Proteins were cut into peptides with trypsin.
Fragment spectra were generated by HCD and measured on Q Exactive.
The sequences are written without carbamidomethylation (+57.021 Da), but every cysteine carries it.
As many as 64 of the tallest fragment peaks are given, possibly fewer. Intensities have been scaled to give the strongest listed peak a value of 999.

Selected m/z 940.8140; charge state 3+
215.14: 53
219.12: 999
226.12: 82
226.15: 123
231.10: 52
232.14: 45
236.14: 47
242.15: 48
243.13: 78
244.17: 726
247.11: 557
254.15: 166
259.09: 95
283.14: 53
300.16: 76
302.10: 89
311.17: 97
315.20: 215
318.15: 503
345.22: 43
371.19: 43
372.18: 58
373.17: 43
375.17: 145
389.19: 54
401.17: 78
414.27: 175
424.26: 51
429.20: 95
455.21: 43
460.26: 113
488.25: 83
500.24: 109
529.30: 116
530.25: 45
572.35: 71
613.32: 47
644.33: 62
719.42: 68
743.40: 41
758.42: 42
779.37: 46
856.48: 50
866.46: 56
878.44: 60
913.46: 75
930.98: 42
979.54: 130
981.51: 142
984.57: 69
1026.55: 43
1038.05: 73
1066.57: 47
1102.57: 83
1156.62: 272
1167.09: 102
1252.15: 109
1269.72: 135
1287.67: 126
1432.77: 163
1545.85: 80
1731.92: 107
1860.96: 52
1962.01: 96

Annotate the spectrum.
m/z 244.17: y2
m/z 315.20: y3
m/z 414.27: y4
m/z 529.30: y5
m/z 644.33: y6
m/z 743.40: y7
m/z 856.48: y8
m/z 984.57: y9
m/z 1156.62: y11
m/z 1432.77: y13
m/z 1545.85: y14
m/z 1731.92: y16
m/z 866.46: y16^2
m/z 1860.96: y17
m/z 930.98: y17^2
m/z 1962.01: y18
m/z 981.51: y18^2
m/z 1038.05: y19^2
m/z 1102.57: y20^2
m/z 1167.09: y21^2
m/z 1252.15: y23^2
m/z 1287.67: y24^2
m/z 247.11: b2
m/z 318.15: b3
m/z 375.17: b4
m/z 488.25: b5
m/z 226.15: y2-H2O
m/z 254.15: b3-CH4SO
m/z 311.17: b4-CH4SO
m/z 424.26: b5-CH4SO
m/z 219.12: a2
m/z 460.26: a5
m/z 215.14: int(IT)
m/z 231.10: int(TE)
m/z 242.15: int(AGL)
m/z 243.13: int(LE)
m/z 259.09: int(EE)
m/z 300.16: int(GLE)
m/z 371.19: int(AGLE)
m/z 372.18: int(LEE)
m/z 401.17: int(N(deam)DVA)
m/z 429.20: int(GLEE)

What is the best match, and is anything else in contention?
- M(ox)VAGLEEITEGELYIGDKLVN(deam)DVAPK: 99%

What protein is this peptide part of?
ABC transporter related protein (Cthe_1862, A3DGK4, Acetivibrio thermocellus), residues 49 to 74.

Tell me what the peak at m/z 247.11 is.
The annotation at m/z 247.11 is b2, which stands for the first 2 residues (MV), charge 1+.